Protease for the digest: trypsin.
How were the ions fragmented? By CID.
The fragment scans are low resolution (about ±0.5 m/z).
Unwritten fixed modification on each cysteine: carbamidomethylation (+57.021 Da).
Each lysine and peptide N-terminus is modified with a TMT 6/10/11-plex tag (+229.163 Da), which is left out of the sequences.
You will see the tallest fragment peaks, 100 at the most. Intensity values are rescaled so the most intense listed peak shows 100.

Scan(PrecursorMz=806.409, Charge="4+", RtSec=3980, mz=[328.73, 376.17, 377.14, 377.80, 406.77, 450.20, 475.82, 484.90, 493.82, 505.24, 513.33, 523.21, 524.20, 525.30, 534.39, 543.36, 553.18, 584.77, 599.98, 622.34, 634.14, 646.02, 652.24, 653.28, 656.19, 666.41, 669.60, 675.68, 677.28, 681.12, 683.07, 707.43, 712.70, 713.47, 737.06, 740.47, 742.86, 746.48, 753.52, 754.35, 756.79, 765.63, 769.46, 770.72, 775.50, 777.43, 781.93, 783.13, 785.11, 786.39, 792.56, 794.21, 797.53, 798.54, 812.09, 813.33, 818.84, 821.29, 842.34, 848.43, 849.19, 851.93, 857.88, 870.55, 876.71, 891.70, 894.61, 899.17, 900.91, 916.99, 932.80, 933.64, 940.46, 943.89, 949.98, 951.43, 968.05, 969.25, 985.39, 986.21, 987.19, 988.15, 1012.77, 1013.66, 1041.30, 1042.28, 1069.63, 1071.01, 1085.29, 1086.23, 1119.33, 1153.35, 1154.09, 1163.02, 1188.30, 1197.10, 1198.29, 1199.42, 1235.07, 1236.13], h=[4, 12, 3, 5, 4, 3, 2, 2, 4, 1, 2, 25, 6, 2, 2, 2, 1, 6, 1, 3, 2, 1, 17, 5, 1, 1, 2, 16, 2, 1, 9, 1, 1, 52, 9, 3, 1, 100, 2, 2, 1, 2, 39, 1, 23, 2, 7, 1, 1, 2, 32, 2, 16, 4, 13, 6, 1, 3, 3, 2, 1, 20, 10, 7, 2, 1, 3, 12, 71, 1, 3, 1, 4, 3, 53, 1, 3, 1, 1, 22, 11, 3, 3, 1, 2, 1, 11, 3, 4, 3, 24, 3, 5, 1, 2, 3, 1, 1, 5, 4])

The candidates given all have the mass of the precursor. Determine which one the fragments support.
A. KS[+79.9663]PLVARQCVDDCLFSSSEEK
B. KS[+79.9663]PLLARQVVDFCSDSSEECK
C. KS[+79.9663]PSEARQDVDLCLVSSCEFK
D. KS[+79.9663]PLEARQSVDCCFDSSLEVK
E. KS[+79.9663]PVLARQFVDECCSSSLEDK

The peptide is KS[+79.9663]PSEARQDVDLCLVSSCEFK (C).

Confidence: 0.99
Labelled peaks:
328.73  b2-H3PO4^2+
376.17  y1
406.77  y4^2+
450.20  y5^2+
523.21  y2
524.20  y2 M+1
652.24  y3
653.28  y3 M+1
675.68  b13^3+
713.47  b14^3+
746.48  b15^3+
753.52  b3-H3PO4
769.46  b9^2+
775.50  b16^3+
812.09  y4
857.88  b18^3+
899.17  y5
900.91  y13^2+ or b19^3+
932.80  b12^2+
949.98  b20^3+
986.21  y6
987.19  y6 M+1
1069.63  b14^2+ or y16-H2O^2+
1085.29  y7
1086.23  y7 M+1
1119.33  b15^2+
1235.07  y19^2+